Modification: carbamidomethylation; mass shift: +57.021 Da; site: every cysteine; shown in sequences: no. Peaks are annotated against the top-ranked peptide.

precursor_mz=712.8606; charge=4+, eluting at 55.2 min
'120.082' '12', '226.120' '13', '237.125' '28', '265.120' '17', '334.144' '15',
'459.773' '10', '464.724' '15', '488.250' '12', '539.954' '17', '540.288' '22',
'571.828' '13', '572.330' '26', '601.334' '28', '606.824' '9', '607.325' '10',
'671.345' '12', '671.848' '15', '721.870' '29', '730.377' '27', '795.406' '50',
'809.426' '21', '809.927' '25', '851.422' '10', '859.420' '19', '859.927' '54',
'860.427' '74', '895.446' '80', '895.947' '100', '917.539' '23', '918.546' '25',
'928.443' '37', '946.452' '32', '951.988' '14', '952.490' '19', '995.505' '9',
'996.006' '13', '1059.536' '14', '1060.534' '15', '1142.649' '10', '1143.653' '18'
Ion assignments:
606.824 y9++
671.345 y10++
721.870 y11++
795.406 y12++
859.927 y13++
895.446 y14++
951.988 y15++
995.505 y16++
488.250 b4
601.334 b5
730.377 b6
859.420 b7
946.452 b8
1059.536 b9
928.443 b8-H2O
464.724 b8-H2O++
120.082 immonium F
607.325 y9++ isotope
671.848 y10++ isotope
860.427 y13++ isotope
895.947 y14++ isotope
952.490 y15++ isotope
996.006 y16++ isotope
1060.534 b9 isotope
Leading candidate: RTETIEESLAEFTEQFNQLHNRR (secure, 99%)
PTMs: none | Calculated monoisotopic mass: 2847.3900 Da | Precursor mass error: +8.2 ppm | Intensity explained: 70% | Bond coverage: 11 of 22 | Source protein: Cyclin-dependent kinase 18 (CDK18, Q07002) | Position in protein: 19-41 | Stretches of unproven order: R1-T4, Q15-R23

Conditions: The sample is from Homo sapiens. The experiment used HCD for fragmentation.